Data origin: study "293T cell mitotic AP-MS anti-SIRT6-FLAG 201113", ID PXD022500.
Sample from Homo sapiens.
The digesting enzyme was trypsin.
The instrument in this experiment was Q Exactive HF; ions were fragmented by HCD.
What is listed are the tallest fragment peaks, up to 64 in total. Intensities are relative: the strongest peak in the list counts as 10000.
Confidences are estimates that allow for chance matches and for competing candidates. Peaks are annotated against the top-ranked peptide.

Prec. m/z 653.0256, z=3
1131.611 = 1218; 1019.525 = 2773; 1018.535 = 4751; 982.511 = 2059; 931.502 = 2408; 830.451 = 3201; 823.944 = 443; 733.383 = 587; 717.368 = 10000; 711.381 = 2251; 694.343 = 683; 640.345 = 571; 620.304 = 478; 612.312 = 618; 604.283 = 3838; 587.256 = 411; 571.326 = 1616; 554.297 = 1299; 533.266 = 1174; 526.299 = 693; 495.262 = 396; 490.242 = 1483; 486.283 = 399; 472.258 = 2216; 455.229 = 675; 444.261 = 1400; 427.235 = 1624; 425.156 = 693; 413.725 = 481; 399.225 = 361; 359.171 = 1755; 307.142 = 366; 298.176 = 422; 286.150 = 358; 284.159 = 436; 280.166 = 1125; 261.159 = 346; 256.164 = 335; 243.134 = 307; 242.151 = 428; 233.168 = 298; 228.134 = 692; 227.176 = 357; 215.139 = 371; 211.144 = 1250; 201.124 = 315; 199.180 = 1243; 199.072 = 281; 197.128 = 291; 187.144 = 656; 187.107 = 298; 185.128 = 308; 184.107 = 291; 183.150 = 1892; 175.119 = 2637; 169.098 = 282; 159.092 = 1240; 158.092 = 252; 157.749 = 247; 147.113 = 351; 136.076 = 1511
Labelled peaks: y1 = 175.119 | y3 = 490.242 | y4 = 604.283 | y5 = 717.368 | y6 = 830.451 | y7 = 931.502 | y8 = 1018.535 | y9 = 1131.611 | b3 = 359.171 | b4 = 472.258 | b5 = 571.326 | y1-NH3 = 158.092 | y2-H2O = 286.150 | y4-NH3 = 587.256 | b6-H2O = 640.345 | b7-H2O = 711.381 | a2 = 184.107 | a4 = 444.261 | AP internal = 169.098 | PL-CO internal = 183.150 | VS internal = 187.107 | TI-CO internal = 187.144 | TI-H2O internal = 197.128 | II-CO internal = 199.180 | LS internal = 201.124 | PL internal = 211.144 | TI internal = 215.139 | II internal = 227.176 | IN internal = 228.134 | FL internal = 261.159 | PLS-H2O internal = 280.166 | PLS internal = 298.176 | PLST internal = 399.225 | imm(W) = 159.092
Putative IDs:
  (cam)-GPFLVSAPLSTIINWER, 70%
  other, 30%